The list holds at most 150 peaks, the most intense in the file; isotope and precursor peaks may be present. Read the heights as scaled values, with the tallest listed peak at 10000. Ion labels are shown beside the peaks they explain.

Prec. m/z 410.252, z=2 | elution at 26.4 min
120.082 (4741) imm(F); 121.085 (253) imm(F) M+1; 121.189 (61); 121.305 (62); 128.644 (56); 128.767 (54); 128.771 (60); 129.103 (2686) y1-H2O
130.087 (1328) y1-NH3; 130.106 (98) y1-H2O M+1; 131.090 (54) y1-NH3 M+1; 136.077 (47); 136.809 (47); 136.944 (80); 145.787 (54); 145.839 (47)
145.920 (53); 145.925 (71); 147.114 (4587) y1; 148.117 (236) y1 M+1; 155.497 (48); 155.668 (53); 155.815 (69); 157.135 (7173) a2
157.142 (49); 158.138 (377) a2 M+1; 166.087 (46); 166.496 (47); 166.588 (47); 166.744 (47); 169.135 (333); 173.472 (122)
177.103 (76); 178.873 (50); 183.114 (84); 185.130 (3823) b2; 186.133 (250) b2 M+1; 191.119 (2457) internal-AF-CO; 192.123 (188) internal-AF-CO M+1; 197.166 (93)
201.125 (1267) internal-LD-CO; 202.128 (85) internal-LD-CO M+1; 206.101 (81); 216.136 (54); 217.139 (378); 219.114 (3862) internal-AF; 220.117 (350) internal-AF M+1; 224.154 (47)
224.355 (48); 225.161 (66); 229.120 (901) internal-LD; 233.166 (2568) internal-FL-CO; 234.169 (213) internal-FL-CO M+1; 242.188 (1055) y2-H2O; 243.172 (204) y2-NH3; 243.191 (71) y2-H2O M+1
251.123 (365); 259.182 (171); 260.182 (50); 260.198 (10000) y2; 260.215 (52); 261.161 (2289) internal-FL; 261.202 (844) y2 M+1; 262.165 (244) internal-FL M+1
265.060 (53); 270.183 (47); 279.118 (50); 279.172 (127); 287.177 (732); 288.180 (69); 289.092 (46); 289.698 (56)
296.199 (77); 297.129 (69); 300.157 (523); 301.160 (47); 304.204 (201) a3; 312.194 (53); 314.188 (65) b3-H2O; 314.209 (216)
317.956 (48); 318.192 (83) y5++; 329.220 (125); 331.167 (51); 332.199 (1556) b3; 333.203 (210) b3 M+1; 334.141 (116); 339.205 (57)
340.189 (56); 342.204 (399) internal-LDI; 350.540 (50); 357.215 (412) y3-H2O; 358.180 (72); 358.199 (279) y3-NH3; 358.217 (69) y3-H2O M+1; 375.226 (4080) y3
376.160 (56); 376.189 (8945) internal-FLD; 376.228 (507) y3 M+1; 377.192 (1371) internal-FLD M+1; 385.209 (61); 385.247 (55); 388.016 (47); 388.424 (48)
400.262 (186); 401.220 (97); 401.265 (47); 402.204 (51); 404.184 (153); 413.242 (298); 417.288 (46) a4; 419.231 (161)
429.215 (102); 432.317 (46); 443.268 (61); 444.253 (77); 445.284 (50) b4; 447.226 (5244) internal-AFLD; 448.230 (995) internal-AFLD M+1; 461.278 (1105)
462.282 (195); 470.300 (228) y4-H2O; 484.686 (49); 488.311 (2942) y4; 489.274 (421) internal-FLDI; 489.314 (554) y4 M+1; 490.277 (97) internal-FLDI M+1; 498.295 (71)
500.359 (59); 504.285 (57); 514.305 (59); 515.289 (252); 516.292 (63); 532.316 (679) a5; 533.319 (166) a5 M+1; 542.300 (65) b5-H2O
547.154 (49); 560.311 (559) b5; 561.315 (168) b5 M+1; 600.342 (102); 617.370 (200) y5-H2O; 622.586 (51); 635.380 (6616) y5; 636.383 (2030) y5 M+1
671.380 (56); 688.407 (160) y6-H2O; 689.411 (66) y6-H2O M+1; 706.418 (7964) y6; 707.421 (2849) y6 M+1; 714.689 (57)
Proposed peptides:
1. IAFLDIK - near certain, 99%
Mods: none; Elemental formula: C40H66N8O10; Theoretical neutral mass: 818.4902 Da; Matched intensity: 91%; Backbone bonds with an ion: 6 of 6; Organism: Kuenenia stuttgartiensis; Residues whose order the peaks leave open: none

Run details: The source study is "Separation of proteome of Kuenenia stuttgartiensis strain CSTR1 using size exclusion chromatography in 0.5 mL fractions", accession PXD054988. This sample is of Candidatus Kuenenia stuttgartensis origin. The sample: run type: fraction series; strain: CSTR1; material: cell extract; extract: size exclusion fraction F3 (0.5 mL); fraction: F3. Digestion was done with trypsin. Data were collected with HCD fragmentation on Orbitrap Fusion.